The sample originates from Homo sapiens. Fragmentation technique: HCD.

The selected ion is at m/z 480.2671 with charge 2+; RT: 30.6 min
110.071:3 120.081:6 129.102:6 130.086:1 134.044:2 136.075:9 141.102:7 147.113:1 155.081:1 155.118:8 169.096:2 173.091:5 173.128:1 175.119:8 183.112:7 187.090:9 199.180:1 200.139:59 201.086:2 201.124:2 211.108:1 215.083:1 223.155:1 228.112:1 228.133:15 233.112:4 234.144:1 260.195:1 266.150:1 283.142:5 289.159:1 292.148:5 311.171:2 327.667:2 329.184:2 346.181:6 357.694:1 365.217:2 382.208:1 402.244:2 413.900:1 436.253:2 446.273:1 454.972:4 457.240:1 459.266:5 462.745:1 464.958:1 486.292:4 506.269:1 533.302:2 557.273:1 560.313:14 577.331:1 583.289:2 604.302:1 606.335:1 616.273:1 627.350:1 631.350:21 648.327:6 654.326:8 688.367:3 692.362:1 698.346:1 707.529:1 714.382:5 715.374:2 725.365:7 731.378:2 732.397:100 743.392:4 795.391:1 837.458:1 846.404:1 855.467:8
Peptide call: NITATLGNR (0.99)
Mods: none
Calculated mass: 958.5196 Da
Protein's organism: Homo sapiens
Residues the ladder does not order: N1-I2
Peaks accounted for: 175.119: y_1 +R, 289.159: y_2 +N, 346.181: y_3 +G, 459.266: y_4 +L, 560.313: y_5 +T, 631.350: y_6 +A, 732.397: y_7 +T, 228.133: b_2 +NI, 329.184: b_3 +T, 714.382: y_7-H2O, 715.374: y_7-NH3, 357.694: y_7-H2O++, 211.108: b_2-NH3, 311.171: b_3-H2O, 382.208: b_4-H2O, 200.139: a_2, 155.081: int TA-H2O, 173.091: int TA